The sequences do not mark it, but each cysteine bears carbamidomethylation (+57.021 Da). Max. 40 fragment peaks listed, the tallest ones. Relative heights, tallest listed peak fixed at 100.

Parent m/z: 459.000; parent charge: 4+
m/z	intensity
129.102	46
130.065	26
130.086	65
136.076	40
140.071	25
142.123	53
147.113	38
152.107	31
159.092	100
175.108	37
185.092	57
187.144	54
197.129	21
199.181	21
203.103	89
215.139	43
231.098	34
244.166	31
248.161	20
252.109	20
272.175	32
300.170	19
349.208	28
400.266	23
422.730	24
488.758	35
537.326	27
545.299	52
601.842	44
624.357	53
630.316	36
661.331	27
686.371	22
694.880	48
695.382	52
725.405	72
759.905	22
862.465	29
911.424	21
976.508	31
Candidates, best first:
1) LTTEWLLNHTSHRPK (confidence 0.99)
PTMs: none; Monoisotopic mass: 1831.9693 Da; Explained intensity: 77%; Organism: Dicentrarchus labrax; Precursor neutral mass: 1831.971 Da; Order not shown by the fragments: L1-T2, T3-E4
Peaks accounted for:
| m/z | ion |
|---|---|
| 129.102 | y1-H2O |
| 130.086 | y1-NH3 |
| 147.113 | y1 |
| 159.092 | immonium W |
| 175.108 | int. TT-CO |
| 185.092 | int. TT-H2O |
| 187.144 | a2 |
| 197.129 | b2-H2O |
| 203.103 | int. TT |
| 215.139 | b2 |
| 231.098 | int. TE |
| 244.166 | y2 |
| 252.109 | int. NH |
| 272.175 | int. WL-CO |
| 300.170 | int. WL |
| 400.266 | y3 |
| 422.730 | y7-H2O²⁺ |
| 488.758 | y8²⁺ |
| 537.326 | y4 |
| 545.299 | y9²⁺ |
| 601.842 | y10²⁺ |
| 624.357 | y5 |
| 686.371 | y11-NH3²⁺ |
| 694.880 | y11²⁺ |
| 695.382 | y11²⁺ isotope |
| 725.405 | y6 |
| 862.465 | y7 |
| 976.508 | y8 |

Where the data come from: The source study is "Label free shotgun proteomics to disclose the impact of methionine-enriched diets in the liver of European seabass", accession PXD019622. The sample derives from Dicentrarchus labrax. The sample: material: liver; time: 85 days of feeding. Enzymatic digestion was performed using trypsin. Acquired on Q Exactive.